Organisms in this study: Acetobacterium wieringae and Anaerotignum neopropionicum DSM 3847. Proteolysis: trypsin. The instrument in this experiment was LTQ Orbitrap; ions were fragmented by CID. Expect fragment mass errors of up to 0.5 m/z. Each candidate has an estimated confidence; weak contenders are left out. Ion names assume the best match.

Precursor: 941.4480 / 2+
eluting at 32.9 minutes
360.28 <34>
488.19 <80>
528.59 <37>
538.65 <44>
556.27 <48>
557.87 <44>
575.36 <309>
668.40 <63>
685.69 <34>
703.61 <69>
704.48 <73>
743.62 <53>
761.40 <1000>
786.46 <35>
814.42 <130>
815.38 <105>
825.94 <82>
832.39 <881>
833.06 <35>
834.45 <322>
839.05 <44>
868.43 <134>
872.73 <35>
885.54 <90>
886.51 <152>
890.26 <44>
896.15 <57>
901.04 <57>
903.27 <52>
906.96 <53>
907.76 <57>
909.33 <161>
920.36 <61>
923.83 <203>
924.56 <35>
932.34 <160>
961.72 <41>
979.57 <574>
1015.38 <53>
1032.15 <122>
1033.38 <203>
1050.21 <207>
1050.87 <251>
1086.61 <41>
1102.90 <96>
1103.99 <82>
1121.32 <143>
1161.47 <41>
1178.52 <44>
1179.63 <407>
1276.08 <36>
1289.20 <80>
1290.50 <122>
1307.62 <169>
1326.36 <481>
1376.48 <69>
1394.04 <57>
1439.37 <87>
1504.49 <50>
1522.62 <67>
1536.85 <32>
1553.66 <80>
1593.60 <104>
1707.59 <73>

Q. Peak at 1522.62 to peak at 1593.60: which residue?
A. The residue mass of alanine (A) is 71.04, which matches the gap of 70.98.

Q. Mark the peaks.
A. 360.28 y3, 488.19 y4, 575.36 y5, 704.48 y6, 761.40 y7, 979.57 y9, 1179.63 y11, 1326.36 y12, 1439.37 y13, 1553.66 y14, 834.45 y15^2, 556.27 b5, 903.27 b8, 1121.32 b10, 1178.52 b11, 1307.62 b12, 1522.62 b14, 1593.60 b15, 1707.59 b16, 885.54 b8-18, 886.51 b8-17, 1290.50 b12-17, 1376.48 b13-18, 814.42 b7-18 or y8-18, 832.39 y8 or b7, 1033.38 b9-17 or y10-17, 1050.21 y10 or b9, 932.34 prec-18^2

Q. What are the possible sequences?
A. TLNNLM[+15.9949]EAFAGESQANR
Confidence: near certain, 99%

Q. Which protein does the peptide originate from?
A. Rubrerythrin family protein (LNN31_17520, A0ABY6HDF2, Acetobacterium wieringae), residues 6 to 22 (other genes whose proteins hold it: 1).

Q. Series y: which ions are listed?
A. y3, y4, y5, y6, y7, y9, y11, y12, y13, y14 and y15.

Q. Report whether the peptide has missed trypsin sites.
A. No site was missed.